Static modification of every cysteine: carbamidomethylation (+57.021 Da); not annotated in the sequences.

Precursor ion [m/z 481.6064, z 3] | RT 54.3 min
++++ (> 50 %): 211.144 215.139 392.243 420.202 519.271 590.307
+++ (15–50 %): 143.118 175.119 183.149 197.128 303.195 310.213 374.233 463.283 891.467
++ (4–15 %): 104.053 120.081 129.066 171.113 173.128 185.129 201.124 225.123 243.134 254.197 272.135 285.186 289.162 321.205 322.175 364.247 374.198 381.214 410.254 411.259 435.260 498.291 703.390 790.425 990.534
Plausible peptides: {"EIPLVTSIAVMNR": "99%"}
PTMs: none
Formula: C63H111N17O19S
Monoisotopic mass: 1441.7963 Da
Protein's organism: Myxococcus xanthus
Observed mass: 1441.797 Da
Order taken from the database: E1-I2, P3-L4
Peak labels:
mz,ion
175.12,y_1
289.16,y_2
420.20,y_3
519.27,y_4
590.31,y_5
703.39,y_6
790.43,y_7
891.47,y_8
990.53,y_9
243.13,b_2
272.14,y_2-NH3
225.12,b_2-H2O
322.18,b_3-H2O
435.26,b_4-H2O
215.14,a_2
143.12,int. AV-CO
171.11,int. AV
173.13,int. VT-CO
183.15,int. IP-CO
185.13,int. IA
201.12,int. VT
211.14,int. IP
310.21,int. PLV
411.26,int. PLVT
498.29,int. PLVTS
104.05,imm. M

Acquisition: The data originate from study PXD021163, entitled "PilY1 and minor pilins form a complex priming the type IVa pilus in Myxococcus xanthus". The biological source of the sample is Myxococcus xanthus DK 1622. Experimental condition: strain: DK1622 derivative. Enzymatic digestion was performed using trypsin. The peptides were measured on Q Exactive.